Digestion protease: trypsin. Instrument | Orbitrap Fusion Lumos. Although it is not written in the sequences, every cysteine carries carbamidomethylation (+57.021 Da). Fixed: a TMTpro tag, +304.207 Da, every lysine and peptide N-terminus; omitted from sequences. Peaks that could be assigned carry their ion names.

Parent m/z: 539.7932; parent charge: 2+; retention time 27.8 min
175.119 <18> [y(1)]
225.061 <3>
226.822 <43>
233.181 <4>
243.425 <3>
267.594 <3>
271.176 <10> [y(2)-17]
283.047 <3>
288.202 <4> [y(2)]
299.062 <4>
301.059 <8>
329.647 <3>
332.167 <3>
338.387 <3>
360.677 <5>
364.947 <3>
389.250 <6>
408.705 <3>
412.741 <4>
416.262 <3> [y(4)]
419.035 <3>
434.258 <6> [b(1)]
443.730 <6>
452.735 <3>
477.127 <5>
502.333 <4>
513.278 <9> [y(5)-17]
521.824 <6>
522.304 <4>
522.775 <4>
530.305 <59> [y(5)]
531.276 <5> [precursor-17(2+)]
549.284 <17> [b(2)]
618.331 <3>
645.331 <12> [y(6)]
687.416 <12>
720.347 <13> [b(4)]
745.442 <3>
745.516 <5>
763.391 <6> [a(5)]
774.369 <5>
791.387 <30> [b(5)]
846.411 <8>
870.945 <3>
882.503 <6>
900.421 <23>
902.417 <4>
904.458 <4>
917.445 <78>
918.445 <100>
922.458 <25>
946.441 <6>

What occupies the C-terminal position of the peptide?
R, arginine.

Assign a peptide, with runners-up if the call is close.
EDNGAIR [99%]